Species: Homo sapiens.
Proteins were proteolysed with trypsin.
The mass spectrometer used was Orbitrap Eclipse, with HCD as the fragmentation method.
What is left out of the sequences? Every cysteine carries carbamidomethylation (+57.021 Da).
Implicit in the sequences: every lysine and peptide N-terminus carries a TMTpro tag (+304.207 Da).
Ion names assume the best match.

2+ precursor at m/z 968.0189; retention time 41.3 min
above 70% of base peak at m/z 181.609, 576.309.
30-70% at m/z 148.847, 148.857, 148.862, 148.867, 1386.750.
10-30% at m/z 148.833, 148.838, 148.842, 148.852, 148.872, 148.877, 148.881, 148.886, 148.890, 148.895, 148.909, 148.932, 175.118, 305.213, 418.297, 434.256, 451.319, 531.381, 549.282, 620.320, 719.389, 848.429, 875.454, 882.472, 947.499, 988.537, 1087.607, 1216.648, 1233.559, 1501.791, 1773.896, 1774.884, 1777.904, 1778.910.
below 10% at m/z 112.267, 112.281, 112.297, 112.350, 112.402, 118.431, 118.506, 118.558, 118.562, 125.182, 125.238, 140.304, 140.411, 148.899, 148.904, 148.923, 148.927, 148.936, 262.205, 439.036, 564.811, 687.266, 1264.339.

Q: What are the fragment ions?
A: 175.118 = y1 +R | 576.309 = y5 | 875.454 = y8 +AID | 988.537 = y9 +L | 1087.607 = y10 +V | 1216.648 = y11 +E | 1386.750 = y13 +AV | 1501.791 = y14 +D | 434.256 = b1 +E | 549.282 = b2 +D | 620.320 = b3 +A | 719.389 = b4 +V | 848.429 = b5 +E | 947.499 = b6 +V | 305.213 = intact tag

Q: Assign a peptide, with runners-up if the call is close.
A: EDAVEVLAIDNTSVR
Conf.: firm, 99%

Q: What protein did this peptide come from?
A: Methylmalonyl-CoA mutase, mitochondrial (MMUT, P22033), residues 497 to 511.

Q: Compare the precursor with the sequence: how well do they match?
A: From the calculated m/z, 968.0213, an error of -2.5 ppm follows.

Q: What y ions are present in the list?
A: y1, y5, y8, y9, y10, y11, y13 and y14.

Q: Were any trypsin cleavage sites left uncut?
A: Missed sites: 0.